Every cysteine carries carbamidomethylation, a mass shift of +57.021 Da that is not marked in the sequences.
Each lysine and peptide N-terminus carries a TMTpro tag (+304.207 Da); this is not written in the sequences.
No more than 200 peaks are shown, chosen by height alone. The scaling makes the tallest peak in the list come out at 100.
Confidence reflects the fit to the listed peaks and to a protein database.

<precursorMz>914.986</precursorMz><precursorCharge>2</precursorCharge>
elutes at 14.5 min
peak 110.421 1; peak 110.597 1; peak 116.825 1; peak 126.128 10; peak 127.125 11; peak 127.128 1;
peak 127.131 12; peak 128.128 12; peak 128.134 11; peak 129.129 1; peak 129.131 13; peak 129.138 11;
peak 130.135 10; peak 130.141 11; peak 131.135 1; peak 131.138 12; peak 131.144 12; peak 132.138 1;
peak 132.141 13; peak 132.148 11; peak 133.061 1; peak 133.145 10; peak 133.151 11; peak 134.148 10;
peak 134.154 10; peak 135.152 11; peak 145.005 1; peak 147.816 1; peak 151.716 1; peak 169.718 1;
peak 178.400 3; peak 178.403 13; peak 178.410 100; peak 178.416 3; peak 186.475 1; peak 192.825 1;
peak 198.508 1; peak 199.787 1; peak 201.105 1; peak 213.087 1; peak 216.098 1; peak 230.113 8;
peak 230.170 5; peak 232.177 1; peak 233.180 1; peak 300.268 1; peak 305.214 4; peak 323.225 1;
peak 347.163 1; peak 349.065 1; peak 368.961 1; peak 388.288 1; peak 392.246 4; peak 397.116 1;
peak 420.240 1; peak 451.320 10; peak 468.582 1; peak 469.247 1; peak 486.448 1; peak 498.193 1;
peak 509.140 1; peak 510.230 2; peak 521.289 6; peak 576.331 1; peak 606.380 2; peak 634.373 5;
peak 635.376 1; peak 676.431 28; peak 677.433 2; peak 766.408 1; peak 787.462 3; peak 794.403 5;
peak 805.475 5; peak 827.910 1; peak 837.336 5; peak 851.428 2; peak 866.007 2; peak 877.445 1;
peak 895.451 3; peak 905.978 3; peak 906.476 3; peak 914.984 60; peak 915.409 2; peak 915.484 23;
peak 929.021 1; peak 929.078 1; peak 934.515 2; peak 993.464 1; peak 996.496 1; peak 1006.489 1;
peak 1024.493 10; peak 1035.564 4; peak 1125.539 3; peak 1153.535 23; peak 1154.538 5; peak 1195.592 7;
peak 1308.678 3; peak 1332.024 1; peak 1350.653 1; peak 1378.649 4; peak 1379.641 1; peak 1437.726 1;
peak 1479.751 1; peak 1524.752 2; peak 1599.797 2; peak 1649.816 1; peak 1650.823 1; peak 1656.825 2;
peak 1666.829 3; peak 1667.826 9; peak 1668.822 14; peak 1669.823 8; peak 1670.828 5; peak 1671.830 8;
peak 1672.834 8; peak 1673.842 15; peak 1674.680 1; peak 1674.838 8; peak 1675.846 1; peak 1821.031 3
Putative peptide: SEICTEEPQK
Conf.: near certain, 99%
Modifications: only the fixed ones
Calculated monoisotopic mass: 1827.9534 Da
Bonds covered: 8 of 9
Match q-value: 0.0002
Source protein: Biorientation of chromosomes in cell division protein 1-like 1 (BOD1L1, Q8NFC6)
Position in protein: 683-692
Protein's organism: Homo sapiens
Observed mass: 1827.957 Da
Assigned peaks: 126.128 tag reporter, 127.125 tag reporter, 127.128 tag reporter, 127.131 tag reporter, 128.128 tag reporter, 128.134 tag reporter, 129.129 tag reporter, 129.131 tag reporter, 129.138 tag reporter, 130.135 tag reporter, 130.141 tag reporter, 131.135 tag reporter, 131.138 tag reporter, 131.144 tag reporter, 132.138 tag reporter, 132.141 tag reporter, 132.148 tag reporter, 133.145 tag reporter, 133.151 tag reporter, 134.148 tag reporter, 134.154 tag reporter, 135.152 tag reporter, 305.214 cleaved tag, 392.246 b1+, 451.320 y1+, 521.289 b2+, 606.380 a3+, 634.373 b3+, 635.376 b3+ isotope, 676.431 y3+, 677.433 y3+ isotope, 766.408 a4+, 787.462 y4-H2O+, 794.403 b4+, 805.475 y4+, 877.445 b5-H2O+, 895.451 b5+, 905.978 parent-H2O++, 906.476 parent-H2O++ isotope, 914.984 parent++, 915.484 parent++ isotope, 934.515 y5+, 996.496 a6+, 1006.489 b6-H2O+, 1024.493 b6+, 1035.564 y6+, 1125.539 a7+, 1153.535 b7+, 1154.538 b7+ isotope, 1195.592 y7+, 1308.678 y8+, 1350.653 a9+, 1378.649 b9+, 1379.641 b9+ isotope, 1437.726 y9+

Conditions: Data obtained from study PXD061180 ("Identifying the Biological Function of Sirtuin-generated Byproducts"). Source organism: Homo sapiens. Sample details: strain: HCT116; material: cell lysate; extract: soluble fraction after 48-58 °C heat gradient; multiplexed treatments: water control, O-acetyl-ADP-ribose, ADP-ribose, nicotinamide, NAD, AMP (1 mM each). The proteins were cleaved with trypsin. Spectra were recorded on Orbitrap Fusion Lumos using HCD fragmentation.